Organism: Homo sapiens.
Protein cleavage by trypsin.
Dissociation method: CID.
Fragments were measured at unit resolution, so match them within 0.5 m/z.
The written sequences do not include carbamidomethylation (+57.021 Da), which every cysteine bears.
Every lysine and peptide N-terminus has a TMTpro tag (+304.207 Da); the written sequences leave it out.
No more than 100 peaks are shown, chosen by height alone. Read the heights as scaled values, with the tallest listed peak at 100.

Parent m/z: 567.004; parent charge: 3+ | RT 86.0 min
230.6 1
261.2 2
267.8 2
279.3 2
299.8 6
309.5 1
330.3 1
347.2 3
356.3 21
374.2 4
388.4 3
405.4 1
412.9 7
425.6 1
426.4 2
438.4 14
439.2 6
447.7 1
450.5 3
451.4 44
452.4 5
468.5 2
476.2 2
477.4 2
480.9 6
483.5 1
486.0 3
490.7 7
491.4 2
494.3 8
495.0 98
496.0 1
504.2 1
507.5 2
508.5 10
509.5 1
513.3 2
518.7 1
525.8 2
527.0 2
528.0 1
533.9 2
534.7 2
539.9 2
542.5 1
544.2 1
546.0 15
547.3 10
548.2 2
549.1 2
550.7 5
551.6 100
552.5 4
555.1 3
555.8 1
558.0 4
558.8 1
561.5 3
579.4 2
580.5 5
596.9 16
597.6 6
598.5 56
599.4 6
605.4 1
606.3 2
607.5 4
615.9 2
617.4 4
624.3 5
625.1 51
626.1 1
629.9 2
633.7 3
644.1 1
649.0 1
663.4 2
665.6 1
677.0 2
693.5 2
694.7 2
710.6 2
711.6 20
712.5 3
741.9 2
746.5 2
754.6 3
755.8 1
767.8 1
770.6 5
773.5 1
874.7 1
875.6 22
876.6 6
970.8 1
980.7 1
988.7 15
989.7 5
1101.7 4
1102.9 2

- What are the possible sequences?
  QLAEEILM[Oxidation]K - 0.99

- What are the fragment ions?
  299.8 is y2^2, 356.3 is y3^2, 412.9 is y4^2, 438.4 is b5^2, 451.4 is y1, 452.4 is y1 isotope, 477.4 is y5^2, 495.0 is b6^2, 551.6 is b7^2, 598.5 is y2, 617.4 is b3, 625.1 is b8^2, 711.6 is y3, 712.5 is y3 isotope, 746.5 is b4, 875.6 is b5, 876.6 is b5 isotope, 988.7 is b6, 989.7 is b6 isotope, 1101.7 is b7, 1102.9 is b7 isotope

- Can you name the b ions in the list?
  b3, b4, b5, b6, b7 and b8.

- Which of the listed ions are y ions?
  y1, y2, y3, y4 and y5.